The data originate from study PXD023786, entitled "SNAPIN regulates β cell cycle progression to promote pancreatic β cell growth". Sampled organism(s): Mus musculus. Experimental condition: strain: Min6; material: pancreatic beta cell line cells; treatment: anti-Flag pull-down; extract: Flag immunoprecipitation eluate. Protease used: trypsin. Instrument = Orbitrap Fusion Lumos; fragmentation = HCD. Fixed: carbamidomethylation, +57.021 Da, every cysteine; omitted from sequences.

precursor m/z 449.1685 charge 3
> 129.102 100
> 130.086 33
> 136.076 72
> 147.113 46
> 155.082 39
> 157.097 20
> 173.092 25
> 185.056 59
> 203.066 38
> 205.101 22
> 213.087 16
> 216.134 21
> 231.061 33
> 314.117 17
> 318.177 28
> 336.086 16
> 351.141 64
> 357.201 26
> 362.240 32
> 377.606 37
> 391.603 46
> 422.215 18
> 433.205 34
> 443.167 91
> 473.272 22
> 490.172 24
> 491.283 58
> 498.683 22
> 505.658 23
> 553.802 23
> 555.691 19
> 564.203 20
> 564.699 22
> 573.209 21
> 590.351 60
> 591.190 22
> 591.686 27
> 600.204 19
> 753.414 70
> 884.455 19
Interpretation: EAMEDGEIDGNK with a calcium ion in place of two protons (+37.947 Da) (unlocalised) [40%]
Measured neutral mass: 1344.484 Da
Ion assignments:
y1	147.113
y3	318.177
y4	433.205
y8²⁺	443.167
y10²⁺	573.209
y1-H2O	129.102
y1-NH3	130.086
y9-H2O²⁺	498.683
y10-H2O²⁺	564.203
y10-NH3²⁺	564.699
b3-H2O	314.117
a2	173.092